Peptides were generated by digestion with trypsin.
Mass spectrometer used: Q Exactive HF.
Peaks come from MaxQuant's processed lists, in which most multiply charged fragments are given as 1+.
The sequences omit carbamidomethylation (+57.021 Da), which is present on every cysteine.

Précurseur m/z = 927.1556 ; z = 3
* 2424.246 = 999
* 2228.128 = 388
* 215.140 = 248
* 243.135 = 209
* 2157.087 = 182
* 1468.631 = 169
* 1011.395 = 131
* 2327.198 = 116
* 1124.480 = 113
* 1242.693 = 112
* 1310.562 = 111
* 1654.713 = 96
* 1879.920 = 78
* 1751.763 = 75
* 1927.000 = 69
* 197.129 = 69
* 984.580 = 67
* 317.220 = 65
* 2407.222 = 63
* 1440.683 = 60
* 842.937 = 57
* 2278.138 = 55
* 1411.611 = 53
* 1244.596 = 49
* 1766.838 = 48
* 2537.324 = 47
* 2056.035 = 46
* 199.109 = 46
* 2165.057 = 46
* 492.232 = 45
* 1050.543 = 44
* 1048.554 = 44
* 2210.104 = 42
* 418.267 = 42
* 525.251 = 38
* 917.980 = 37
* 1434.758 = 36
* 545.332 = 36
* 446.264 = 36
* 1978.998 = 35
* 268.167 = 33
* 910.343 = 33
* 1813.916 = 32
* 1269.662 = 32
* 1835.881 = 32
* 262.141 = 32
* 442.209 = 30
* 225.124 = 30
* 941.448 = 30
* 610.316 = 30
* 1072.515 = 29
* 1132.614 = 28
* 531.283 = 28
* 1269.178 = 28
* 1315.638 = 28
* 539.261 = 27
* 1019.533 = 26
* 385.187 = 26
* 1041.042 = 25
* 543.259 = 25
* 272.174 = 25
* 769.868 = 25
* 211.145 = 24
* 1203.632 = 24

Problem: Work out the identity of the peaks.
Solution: 317.220 [y(3)], 446.264 [y(4)], 545.332 [y(5)], 984.580 [y(9)], 842.937 [y(14)^2], 1813.916 [y(15)], 1927.000 [y(16)], 2056.035 [y(17)], 2157.087 [y(18)], 2228.128 [y(19)], 2327.198 [y(20)], 2424.246 [y(21)], 2537.324 [y(22)], 1269.178 [y(22)^2], 243.135 [b(2)], 2210.104 [y(19)-18], 2407.222 [y(21)-17], 1203.632 [y(21)-18^2], 225.124 [b(2)-18], 215.140 [a(2)], 197.129 [PV internal], 199.109 [PT internal], 211.145 [LP internal], 268.167 [PVA internal]

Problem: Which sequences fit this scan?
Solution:
1. EILPVATELEHRDEYPTQIVEGLK (0.99)

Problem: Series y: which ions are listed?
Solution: y3, y4, y5, y9, y14, y15, y16, y17, y18, y19, y20, y21 and y22.

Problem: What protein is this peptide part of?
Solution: Acyl-CoA dehydrogenase (mmgC6, A0ABY3YV87), residues 29 to 52.

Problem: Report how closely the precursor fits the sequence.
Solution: The error is +0.4 ppm, given a calculated m/z of 927.1553.

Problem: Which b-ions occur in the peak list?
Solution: b2.